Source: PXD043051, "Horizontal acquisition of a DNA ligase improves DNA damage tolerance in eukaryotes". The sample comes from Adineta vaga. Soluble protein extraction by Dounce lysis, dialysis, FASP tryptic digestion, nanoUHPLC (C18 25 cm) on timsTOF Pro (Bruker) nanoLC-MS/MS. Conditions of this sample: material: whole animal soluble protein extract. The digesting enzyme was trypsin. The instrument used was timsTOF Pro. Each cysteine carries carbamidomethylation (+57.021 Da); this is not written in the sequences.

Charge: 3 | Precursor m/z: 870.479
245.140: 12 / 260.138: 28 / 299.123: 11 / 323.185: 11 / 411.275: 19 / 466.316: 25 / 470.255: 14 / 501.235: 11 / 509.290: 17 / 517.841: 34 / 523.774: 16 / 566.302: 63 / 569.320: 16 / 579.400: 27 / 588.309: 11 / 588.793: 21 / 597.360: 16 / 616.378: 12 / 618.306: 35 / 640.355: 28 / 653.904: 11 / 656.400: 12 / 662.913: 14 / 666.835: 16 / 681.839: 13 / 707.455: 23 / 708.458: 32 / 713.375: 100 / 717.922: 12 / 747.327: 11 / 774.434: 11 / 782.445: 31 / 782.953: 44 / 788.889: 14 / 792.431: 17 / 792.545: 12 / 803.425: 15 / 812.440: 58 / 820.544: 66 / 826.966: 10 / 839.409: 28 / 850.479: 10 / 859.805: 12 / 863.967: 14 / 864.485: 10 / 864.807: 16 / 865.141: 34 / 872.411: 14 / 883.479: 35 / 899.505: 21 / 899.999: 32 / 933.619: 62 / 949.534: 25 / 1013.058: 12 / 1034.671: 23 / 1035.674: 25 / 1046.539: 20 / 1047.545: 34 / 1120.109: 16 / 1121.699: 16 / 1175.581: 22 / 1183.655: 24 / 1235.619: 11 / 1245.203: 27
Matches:
1) RPLVLQLITSQGQEYAVFGHKPQ - near certain
Mods: none | Elemental formula: C119H189N33O33 | Calculated mass: 2608.4126 Da | Cleavages seen: 16 of 22 | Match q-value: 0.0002 | Observed mass: 2608.415 Da | Specificity: one end was not made by the enzyme | Order not shown by the fragments: R1-V4, Q11-G12, H20-K21, P22-Q23
Matched peaks: y4 = 509.29, y5 = 566.30, y6 = 713.38, y7 = 812.44, y8 = 883.48, y9 = 1046.54, y9^2 = 523.77, y10 = 1175.58, b4 = 466.32, b5 = 579.40, b6 = 707.46, b7 = 820.54, b8 = 933.62, b9 = 1034.67, b9^2 = 517.84, b10 = 1121.70, b12^2 = 653.90, b13^2 = 717.92, b14^2 = 782.45, b15^2 = 863.97, b16^2 = 899.51, b21^2 = 1183.66, b11-H2O^2 = 616.38, a7 = 792.55, precursor-H2O^3 = 864.49, precursor-NH3^3 = 864.81, internal-GHK = 323.19, b14^2 iso1 = 782.95, precursor-NH3^3 iso1 = 865.14, b16^2 iso1 = 900.00, b9 iso1 = 1035.67